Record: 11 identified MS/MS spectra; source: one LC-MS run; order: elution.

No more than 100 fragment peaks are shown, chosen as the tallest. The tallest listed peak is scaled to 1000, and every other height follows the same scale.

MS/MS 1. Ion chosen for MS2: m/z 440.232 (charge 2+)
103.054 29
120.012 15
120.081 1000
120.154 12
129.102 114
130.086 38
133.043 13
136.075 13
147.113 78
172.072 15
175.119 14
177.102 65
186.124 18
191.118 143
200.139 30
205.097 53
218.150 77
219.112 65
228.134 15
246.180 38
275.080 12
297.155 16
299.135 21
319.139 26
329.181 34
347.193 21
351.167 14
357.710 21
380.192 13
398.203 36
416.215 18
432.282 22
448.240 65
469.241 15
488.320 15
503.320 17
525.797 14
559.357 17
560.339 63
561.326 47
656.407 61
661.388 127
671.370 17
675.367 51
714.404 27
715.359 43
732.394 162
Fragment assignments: y1 +K at 147.113, y2 +A at 218.150, y3 +E at 347.193, y4 +T at 448.240, y5 +L at 561.326, y6 +N at 675.367, y7 +G at 732.394, b2 +FG at 205.097, b3 +N at 319.139, y1-18 at 129.102, y1-17 at 130.086, y2-18 at 200.139, y3-18 at 329.181, y7-17 at 715.359, a2 at 177.102, internal-GN at 172.072, internal-NL at 228.134, immonium F at 120.081
Potential peptides:
- FGNLTEAK: secure, 99%
Molecular formula: C39H62N10O13
Probably co-isolated: FATGASVVK [z=2] - b2 at 219.112, y2 at 246.180, y4 at 432.282, y5 at 503.320, y6 at 560.339, y7 at 661.388

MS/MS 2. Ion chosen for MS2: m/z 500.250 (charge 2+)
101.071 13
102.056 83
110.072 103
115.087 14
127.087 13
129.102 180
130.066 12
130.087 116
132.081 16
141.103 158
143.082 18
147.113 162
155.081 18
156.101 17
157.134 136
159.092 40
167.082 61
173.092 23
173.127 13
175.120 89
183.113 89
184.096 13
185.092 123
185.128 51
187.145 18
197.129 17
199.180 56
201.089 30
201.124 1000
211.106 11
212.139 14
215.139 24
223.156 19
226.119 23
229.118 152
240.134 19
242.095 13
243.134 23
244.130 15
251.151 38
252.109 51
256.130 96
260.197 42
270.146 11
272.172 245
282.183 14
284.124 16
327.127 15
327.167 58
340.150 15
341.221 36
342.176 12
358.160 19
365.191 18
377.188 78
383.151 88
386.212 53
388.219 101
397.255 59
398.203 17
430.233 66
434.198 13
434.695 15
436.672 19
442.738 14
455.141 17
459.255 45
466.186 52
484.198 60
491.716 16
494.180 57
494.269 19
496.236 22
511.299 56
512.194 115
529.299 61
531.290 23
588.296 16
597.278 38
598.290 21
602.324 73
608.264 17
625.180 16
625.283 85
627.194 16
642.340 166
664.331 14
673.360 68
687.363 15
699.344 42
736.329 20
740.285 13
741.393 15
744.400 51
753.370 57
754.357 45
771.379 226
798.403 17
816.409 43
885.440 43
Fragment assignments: y1 +K at 147.113, y2 +I at 260.197, y3 +H at 397.255, y4 +N at 511.299, y5 +M at 642.340, y6 +E at 771.379, y7^2 +L at 442.738, b2 +DL at 229.118, b3 +E at 358.160, y1-18 at 129.102, y1-17 at 130.087, y4-17 at 494.269, y6-18 at 753.370, y6-17 at 754.357, y6-18^2 at 377.188, b2-18 at 211.106, b3-18 at 340.150, a2 at 201.124, internal-NHI at 365.191, internal-MNH at 383.151, internal-MNHI at 496.236, internal-EMNH at 512.194, immonium E at 102.056, immonium H at 110.072
Potential peptides:
- DLEMNHIK: secure, 99%
Molecular formula: C42H70N12O14S

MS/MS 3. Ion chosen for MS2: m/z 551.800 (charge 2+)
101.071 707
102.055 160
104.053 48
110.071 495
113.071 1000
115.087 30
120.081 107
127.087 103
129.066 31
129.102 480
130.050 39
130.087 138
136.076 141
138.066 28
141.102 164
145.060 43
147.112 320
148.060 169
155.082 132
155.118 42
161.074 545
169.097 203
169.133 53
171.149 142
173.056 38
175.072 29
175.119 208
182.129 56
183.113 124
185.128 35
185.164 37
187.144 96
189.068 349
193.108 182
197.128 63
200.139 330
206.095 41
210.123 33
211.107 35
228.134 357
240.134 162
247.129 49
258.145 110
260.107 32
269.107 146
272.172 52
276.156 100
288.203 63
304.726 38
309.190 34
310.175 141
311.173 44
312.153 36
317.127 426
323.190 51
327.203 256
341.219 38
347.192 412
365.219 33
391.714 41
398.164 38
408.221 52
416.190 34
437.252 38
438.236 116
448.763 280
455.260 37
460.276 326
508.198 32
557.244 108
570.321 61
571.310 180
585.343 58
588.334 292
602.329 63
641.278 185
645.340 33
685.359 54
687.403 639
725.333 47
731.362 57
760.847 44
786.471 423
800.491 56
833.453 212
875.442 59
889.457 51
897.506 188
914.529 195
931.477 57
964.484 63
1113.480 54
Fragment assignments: y1 +K at 147.112, y2 +E at 276.156, y3 +A at 347.192, y4 +I at 460.276, y5 +Q at 588.334, y6 +V at 687.403, y7 +V at 786.471, y8 +Q at 914.529, b2 +GM at 189.068, b3 +Q at 317.127, y1-18 at 129.102, y1-17 at 130.087, y2-18 at 258.145, y5-18 at 570.321, y5-17 at 571.310, y8-17 at 897.506, y8-18^2 at 448.763, a2 at 161.074, internal-QVV at 327.203, internal-VQI at 341.219, internal-QVVQ at 455.260, immonium Q at 101.071, immonium E at 102.055, immonium M at 104.053
Potential peptides:
- GMQVVQIAEK: secure, 99%
Molecular formula: C47H83N13O15S

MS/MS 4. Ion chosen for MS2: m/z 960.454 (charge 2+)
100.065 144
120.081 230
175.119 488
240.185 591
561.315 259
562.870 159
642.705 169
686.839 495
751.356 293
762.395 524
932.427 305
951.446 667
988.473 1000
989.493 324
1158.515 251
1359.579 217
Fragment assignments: y1 +R at 175.119, y5 at 561.315, y7 +SN at 762.395, y9 +PE at 988.473, y13^2 at 686.839, y14^2 +E at 751.356, b9 at 932.427, b11 +PE at 1158.515, b13 +SN at 1359.579, p-18^2 at 951.446, immonium F at 120.081
Potential peptides:
- AAFEENGGRPESNPFAAR: probable, 90%
Molecular formula: C82H122N26O28

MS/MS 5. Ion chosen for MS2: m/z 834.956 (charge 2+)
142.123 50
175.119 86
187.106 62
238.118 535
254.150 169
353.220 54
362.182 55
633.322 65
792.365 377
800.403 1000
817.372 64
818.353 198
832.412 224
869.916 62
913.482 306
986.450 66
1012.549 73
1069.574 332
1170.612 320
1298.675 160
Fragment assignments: y1 +R at 175.119, y8 at 800.403, y9 +I at 913.482, y10 +V at 1012.549, y11 +G at 1069.574, y12 +T at 1170.612, y13 +Q at 1298.675, b3-18 at 254.150, b4-18 at 353.220, internal-SV at 187.106
Potential peptides:
- ALSVQTGVIPQANGSAR: probable, 90%
Molecular formula: C70H121N23O24

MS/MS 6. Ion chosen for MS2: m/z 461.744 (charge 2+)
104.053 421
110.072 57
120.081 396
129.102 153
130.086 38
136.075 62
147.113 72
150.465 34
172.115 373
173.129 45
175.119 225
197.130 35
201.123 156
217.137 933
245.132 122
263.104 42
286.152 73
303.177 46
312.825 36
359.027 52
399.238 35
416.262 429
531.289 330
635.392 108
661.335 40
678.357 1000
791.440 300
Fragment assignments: y1 +R at 175.119, y2 +Q at 303.177, y3 +I at 416.262, y4 +D at 531.289, y5 +F at 678.357, y6 +L at 791.440, b2 +ML at 245.132, y2-17 at 286.152, y3-17 at 399.238, y5-17 at 661.335, a2 at 217.137, internal-FD at 263.104, immonium M at 104.053, immonium F at 120.081
Potential peptides:
- MLFDIQR: secure, 99%
Molecular formula: C41H67N11O11S

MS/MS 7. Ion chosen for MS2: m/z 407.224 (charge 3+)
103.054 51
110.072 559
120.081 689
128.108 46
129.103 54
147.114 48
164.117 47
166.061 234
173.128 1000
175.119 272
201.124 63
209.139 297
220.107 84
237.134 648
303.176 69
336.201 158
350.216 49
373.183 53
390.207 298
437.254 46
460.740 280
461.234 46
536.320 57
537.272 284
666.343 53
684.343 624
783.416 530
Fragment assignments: y1 +R at 175.119, y2 +Q at 303.176, y3 +S at 390.207, y4 +F at 537.272, y5 +F at 684.343, y6 +V at 783.416, y7^2 +H at 460.740, b2 +SL at 201.124, b4 +VH at 437.254, b5 +V at 536.320, y3-17 at 373.183, y5-18 at 666.343, a2 at 173.128, internal-VH-28 at 209.139, internal-VH at 237.134, internal-VHV at 336.201, internal-LVH at 350.216, immonium H at 110.072, immonium F at 120.081
Potential peptides:
- SLVHVFFSQR: secure, 99%
Molecular formula: C57H86N16O14

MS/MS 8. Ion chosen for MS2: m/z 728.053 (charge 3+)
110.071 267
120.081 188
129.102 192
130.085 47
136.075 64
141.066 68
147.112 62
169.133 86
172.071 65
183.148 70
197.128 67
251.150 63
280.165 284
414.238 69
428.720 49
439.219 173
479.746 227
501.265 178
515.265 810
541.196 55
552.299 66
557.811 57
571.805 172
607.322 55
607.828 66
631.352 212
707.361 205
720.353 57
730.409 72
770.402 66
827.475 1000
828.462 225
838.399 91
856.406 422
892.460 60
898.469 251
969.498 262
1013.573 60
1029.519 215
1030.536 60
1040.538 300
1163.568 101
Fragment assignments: y1 +K at 147.112, y3 +YE at 439.219, y4 +L at 552.299, y6 +FA at 770.402, y8 +GA at 898.469, y9 +A at 969.498, y10 +A at 1040.538, b9^2 at 479.746, b10 +A at 1029.519, b10^2 at 515.265, b11^2 +L at 571.805, b12^2 +A at 607.322, y1-18 at 129.102, y1-17 at 130.085, internal-HL at 251.150, immonium H at 110.071, immonium F at 120.081, immonium Y at 136.075, b12^2 iso1 at 607.828
Potential peptides:
- HKQHLGEAGALAAGAFALYEK: probable, 90%
Molecular formula: C99H152N28O28

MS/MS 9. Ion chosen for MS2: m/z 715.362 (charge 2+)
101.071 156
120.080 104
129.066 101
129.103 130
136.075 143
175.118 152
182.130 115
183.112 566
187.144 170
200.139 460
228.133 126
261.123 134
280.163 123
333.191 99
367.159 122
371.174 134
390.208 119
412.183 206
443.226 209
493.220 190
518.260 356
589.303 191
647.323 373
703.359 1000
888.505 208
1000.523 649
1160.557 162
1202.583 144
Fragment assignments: y2 +WK at 333.191, y3 +C[Carbamidomethyl] at 493.220, y5 +PL at 703.359, y8 +PSL at 1000.523, y10 +SD at 1202.583, b2 +QV at 228.133, y1-18 at 129.103, b4-18 at 412.183, a1 at 101.071, a2 at 200.139, internal-PLC[Carbamidomethyl] at 371.174
Potential peptides:
- QVSDPSLPLC[Carbamidomethyl]WK: probable, 90%
Molecular formula: C64H100N16O19S

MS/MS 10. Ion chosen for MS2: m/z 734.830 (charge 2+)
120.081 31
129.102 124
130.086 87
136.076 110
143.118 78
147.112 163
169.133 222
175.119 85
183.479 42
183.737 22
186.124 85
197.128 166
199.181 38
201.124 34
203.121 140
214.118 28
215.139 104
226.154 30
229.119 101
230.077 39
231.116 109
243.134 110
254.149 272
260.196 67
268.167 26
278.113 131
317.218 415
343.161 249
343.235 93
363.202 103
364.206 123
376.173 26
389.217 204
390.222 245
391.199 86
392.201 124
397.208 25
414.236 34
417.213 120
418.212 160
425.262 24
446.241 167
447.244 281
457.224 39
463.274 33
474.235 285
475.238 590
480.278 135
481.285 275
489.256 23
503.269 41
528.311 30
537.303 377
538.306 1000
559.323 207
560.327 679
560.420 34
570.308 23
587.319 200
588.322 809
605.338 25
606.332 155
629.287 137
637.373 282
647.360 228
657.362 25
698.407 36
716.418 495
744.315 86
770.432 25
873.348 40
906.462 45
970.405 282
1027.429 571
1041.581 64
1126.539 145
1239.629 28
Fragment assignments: y1 +R at 175.119, y4 +FFC[Carbamidomethyl] at 629.287, y5 +D at 744.315, y6 +E at 873.348, y7 +P at 970.405, y8 +G at 1027.429, b2 +LD at 229.119, b3 +N at 343.161, a2 at 201.124, immonium F at 120.081
Potential peptides:
- LDNVGPEDFFC[Carbamidomethyl]R: probable, 90%
Molecular formula: C64H93N17O21S

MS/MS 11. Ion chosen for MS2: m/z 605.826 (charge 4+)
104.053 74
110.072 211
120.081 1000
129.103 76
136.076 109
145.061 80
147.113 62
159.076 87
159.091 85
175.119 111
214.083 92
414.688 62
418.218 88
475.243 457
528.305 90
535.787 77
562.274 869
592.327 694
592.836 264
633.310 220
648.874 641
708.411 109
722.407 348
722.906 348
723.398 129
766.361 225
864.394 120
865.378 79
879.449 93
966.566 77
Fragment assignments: y1 +R at 175.119, y3 +WG at 418.218, y4 +G at 475.243, y5 +S at 562.274, y6 +A at 633.310, y9 +SGS at 864.394, b10^2 at 528.305, b11^2 +Q at 592.327, b12^2 +L at 648.874, b13^2 +F at 722.407, internal-SG at 145.061, internal-SA at 159.076, immonium H at 110.072, immonium F at 120.081, immonium W at 159.091, b13^2 iso1 at 722.906
Potential peptides:
- IPLHVSSIAHQLFLSGSASGWGR: probable, 90%
Molecular formula: C110H170N32O30

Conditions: The protease here was trypsin. The mass spectrometer used for acquisition was Q Exactive.